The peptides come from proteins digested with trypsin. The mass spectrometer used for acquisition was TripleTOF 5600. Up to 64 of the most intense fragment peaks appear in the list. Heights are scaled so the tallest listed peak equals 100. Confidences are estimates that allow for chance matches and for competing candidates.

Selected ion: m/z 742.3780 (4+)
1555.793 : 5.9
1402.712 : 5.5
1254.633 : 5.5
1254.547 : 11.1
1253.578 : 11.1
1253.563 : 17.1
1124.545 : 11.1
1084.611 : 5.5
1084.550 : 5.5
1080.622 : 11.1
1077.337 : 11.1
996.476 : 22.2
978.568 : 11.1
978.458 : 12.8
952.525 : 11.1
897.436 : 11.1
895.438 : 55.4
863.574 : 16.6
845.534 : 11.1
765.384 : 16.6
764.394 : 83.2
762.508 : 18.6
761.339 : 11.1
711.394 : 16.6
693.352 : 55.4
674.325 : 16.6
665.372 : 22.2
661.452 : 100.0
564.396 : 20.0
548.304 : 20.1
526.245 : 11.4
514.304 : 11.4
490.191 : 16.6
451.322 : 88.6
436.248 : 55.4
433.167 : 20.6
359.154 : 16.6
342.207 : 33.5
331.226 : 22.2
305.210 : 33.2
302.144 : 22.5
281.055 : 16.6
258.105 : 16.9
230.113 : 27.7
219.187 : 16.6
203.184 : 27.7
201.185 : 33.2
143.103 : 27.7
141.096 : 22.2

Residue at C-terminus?
Lysine, K.

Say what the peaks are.
451.322 = y1 +K[iTRAQ8plex], 564.396 = y2 +I, 661.452 = y3 +P, 331.226 = y3++, 762.508 = y4 +T, 436.248 = b1 +[iTRAQ8plex]-M, 693.352 = b3 +QE, 764.394 = b4 +A, 895.438 = b5 +M, 996.476 = b6 +T, 1124.545 = b7 +Q, 1253.578 = b8 +E, 845.534 = y5-H2O, 978.458 = b6-H2O, 665.372 = a3, 230.113 = int. TQ, 359.154 = int. TQE, 305.210 = tag ion

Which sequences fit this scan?
[iTRAQ8plex]-MQEAMTQEVSDVFSDTTTPIK[iTRAQ8plex] (very high, 99%)

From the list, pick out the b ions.
b1, b3, b4, b5, b6, b7 and b8.